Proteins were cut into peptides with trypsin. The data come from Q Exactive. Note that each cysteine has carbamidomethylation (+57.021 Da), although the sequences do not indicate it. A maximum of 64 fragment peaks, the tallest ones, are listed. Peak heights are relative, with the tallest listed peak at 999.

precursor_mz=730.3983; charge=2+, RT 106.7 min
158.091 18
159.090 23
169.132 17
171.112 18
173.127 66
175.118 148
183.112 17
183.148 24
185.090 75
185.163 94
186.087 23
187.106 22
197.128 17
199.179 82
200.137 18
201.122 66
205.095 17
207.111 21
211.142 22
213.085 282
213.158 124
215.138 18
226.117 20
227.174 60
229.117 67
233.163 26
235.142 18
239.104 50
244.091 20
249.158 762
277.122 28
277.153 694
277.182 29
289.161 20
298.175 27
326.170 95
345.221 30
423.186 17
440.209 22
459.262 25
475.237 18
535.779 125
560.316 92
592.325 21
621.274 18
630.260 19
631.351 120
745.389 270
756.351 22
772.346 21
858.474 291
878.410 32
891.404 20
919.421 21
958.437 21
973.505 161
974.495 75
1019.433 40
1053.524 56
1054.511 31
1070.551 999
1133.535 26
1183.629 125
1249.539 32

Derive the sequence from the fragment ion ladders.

At charge 2+, a precursor m/z of 730.3983 gives a neutral mass of 1458.782 Da.

In the y series, reading runs from the C-terminus and begins at water plus a proton (19.018):
y1 175.118: +156.100 = R
y3 345.221: +170.103 = perhaps A + V, or G + L/I (order unknown)
y4 459.262: +114.041 = N
y5 560.316: +101.054 = T
y6 631.351: +71.035 = A
y7 745.389: +114.038 = N
y8 858.474: +113.085 = L/I
y9 973.505: +115.031 = D
y10 1070.551: +97.046 = P
y11 1183.629: +113.078 = L/I
What is left from the last y ion to MH+: 276.16 = perhaps L/I + Y (order unknown)

Partial sequence: <276.16>LPDLNATN<170.103>R. I and L are not distinguished.

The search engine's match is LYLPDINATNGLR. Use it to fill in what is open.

Gap 276.16 -> LY (276.147)
Gap 170.103 -> GL (170.106)
Peptide mass: 1458.783 Da (calculated).

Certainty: very high
Peaks accounted for: y1-17 158.09, GL internal 171.11, y1 175.12, LP-28 internal 183.15, PD-28 internal 185.09, NA internal 186.09, DI-28 internal 201.12, LP internal 211.14, PD internal 213.09, DI internal 229.12, a2 249.16, b2 277.15, LPD internal 326.17, y3 345.22, PDIN internal 440.21, y4 459.26, y10^2+ 535.78, y5 560.32, y11^2+ 592.33, y6 631.35, y7 745.39, y8 858.47, y9 973.51, y10-17 1053.52, y10 1070.55, y11 1183.63